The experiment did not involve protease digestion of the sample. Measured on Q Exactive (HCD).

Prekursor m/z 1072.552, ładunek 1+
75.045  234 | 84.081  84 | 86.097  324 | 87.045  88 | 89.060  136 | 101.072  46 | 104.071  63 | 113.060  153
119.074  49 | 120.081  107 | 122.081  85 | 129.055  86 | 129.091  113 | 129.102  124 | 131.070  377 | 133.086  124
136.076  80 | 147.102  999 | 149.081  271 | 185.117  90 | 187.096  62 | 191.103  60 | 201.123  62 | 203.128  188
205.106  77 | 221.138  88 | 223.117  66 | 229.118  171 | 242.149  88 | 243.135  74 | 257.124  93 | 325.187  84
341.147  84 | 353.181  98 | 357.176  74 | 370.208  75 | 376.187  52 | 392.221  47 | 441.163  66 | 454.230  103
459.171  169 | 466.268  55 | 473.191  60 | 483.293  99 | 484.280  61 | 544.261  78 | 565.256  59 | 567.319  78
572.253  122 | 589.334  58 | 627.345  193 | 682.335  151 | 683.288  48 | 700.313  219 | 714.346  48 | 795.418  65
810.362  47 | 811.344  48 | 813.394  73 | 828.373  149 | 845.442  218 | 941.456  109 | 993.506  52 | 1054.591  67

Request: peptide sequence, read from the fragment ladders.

The 1+ precursor at m/z 1072.552 corresponds to a neutral mass of 1071.545 Da.

Beginning at a proton (1.007), read the b ions from the N-terminus:
b2 229.118: +228.111 = a gap consistent with D + L/I, or E + V, or M + P
b4 459.171: +230.053 = a gap consistent with D + D
b5 572.253: +113.082 = L/I
b6 700.313: +128.060 = Q
b7 828.373: +128.060 = Q
b8 941.456: +113.083 = L/I
Subtract the last b ion from the whole peptide (MH+, less water): 113.09 = L/I

What the steps support is [228.111][230.053]LQQLL; they leave the rest open. Any L could be I.

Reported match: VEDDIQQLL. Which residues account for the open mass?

VE weighs 228.111, for the gap of 228.111.
DD weighs 230.054, for the gap of 230.053.
The peptide's calculated mass is 1071.545 Da.

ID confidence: 99%
Annotation:
* 86.10 = immonium L/I
* 700.31 = b6
* 229.12 = b2
* 459.17 = b4
* 828.37 = b7
* 572.25 = b5
* 941.46 = b8
* 483.29 = y4-H2O
* 544.26 = a5
* 370.21 = int IQQ
* 357.18 = int DIQ
* 441.16 = b4-H2O
* 201.12 = a2
* 484.28 = y4-NH3
* 683.29 = b6-NH3
* 811.34 = b7-NH3
* 810.36 = b7-H2O
* 101.07 = immonium Q